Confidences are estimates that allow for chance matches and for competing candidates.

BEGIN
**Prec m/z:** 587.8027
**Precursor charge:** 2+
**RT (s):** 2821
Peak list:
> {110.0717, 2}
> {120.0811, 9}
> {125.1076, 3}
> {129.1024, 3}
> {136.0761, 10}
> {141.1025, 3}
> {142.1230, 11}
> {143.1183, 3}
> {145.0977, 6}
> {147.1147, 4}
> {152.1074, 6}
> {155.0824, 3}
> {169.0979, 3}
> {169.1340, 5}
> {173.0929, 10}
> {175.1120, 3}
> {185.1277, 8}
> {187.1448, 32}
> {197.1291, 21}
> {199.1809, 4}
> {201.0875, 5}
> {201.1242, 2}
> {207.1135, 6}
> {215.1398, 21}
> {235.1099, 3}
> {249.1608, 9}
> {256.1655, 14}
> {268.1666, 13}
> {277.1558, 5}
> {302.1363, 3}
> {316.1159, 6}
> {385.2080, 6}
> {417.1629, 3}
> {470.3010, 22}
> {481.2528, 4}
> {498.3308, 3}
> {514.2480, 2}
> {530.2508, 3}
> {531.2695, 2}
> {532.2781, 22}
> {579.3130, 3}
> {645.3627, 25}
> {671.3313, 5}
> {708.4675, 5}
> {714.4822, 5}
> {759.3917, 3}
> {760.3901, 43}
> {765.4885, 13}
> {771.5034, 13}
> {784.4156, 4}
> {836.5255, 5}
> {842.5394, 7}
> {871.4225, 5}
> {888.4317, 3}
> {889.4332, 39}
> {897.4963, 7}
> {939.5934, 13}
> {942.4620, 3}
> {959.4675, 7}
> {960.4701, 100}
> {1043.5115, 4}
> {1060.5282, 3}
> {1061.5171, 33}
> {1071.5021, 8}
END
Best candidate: LTAEDLFEAR[Label:13C(6)15N(4)]
Posterior probability: 99%
Modifications: a heavy SILAC label on R10
Chemical formula: C45[13C]6H81N9[15N]4O18
Calculated mass: 1173.5905 Da
Precursor error: +0.3 ppm
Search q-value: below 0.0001
Protein match: Plectin (PLEC, Q15149)
Observed mass: 1173.591 Da
Residues the ladder does not order: none
Marked peaks: 120.0811: imm. F, 145.0977: int(TA-CO), 155.0824: int(TA-H2O), 173.0929: int(TA), 185.1277: y(1), 187.1448: a(2), 197.1291: b(2)-H2O, 201.0875: int(AE), 215.1398: b(2), 256.1655: y(2), 268.1666: b(3)-H2O, 302.1363: int(TAE), 316.1159: int(AED), 385.2080: y(3), 417.1629: int(TAED), 530.2508: b(5), 532.2781: y(4), 645.3627: y(5), 760.3901: y(6), 871.4225: y(7)-H2O, 889.4332: y(7), 942.4620: y(8)-H2O, 960.4701: y(8), 1043.5115: y(9)-H2O, 1061.5171: y(9)

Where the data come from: The biological source of the sample is Homo sapiens. Protein digestion was performed with trypsin. Tandem mass spectra were obtained on Orbitrap Fusion Lumos by means of HCD fragmentation.